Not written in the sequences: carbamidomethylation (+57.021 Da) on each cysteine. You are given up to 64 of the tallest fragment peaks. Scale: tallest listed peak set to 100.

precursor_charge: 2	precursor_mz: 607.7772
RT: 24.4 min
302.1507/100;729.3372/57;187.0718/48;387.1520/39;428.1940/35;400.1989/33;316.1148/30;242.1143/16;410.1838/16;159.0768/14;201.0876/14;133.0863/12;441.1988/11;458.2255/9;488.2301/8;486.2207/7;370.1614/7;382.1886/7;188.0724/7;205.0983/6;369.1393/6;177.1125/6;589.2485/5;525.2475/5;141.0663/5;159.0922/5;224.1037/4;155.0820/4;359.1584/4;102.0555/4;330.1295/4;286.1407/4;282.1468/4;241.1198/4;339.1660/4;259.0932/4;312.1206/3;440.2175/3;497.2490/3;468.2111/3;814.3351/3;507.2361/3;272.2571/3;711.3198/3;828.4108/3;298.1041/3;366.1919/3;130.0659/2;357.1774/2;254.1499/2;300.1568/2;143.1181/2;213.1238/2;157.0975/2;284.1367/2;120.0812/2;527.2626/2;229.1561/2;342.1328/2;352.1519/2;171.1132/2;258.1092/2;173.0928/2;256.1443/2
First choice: GEEAVPGSWPW
Assignment confidence: 0.99
Calculated mass: 1213.5404 Da
Precursor mass error: -0.4 ppm
Bond coverage: 7 of 10
Specificity: one end was not made by the enzyme
Peaks accounted for:
y(1): 205.0983
y(2): 302.1507
y(3): 488.2301
y(6): 729.3372
y(7): 828.4108
b(2): 187.0718
b(3): 316.1148
b(4): 387.1520
b(5): 486.2207
y(6)-H2O: 711.3198
b(3)-H2O: 298.1041
b(4)-H2O: 369.1393
b(5)-H2O: 468.2111
a(2): 159.0768
a(4): 359.1584
a(5): 458.2255
int(AV-CO): 143.1181
int(PG): 155.0820
int(AV): 171.1132
int(EA-CO): 173.0928
int(EA): 201.0876
int(PGS-H2O): 224.1037
int(PGS): 242.1143
int(VPG): 254.1499
int(EE): 259.0932
int(EAV-H2O): 282.1468
int(EAV): 300.1568
int(EEA-H2O): 312.1206
int(EEA): 330.1295
int(PGSW): 428.1940
int(PGSWP): 525.2475
imm E: 102.0555
imm W: 159.0922

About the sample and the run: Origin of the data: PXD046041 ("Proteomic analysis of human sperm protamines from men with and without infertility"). The sample was prepared from Homo sapiens. Hypotonic sperm lysis, reduction/alkylation, HCl acid extraction and TCA precipitation of protamines; SDS-PAGE protamine 1/2 bands digested with trypsin, chymotrypsin or elastase; nanoLC C18 30 min gradient, Orbitrap Fusion Lumos data-dependent MS/MS. Recorded for this sample: material: sperm; extract: acid-extracted protamines, gel bands of protamine 1 and 2. The enzyme used for digestion was chymotrypsin. These spectra were measured on Orbitrap Fusion Lumos.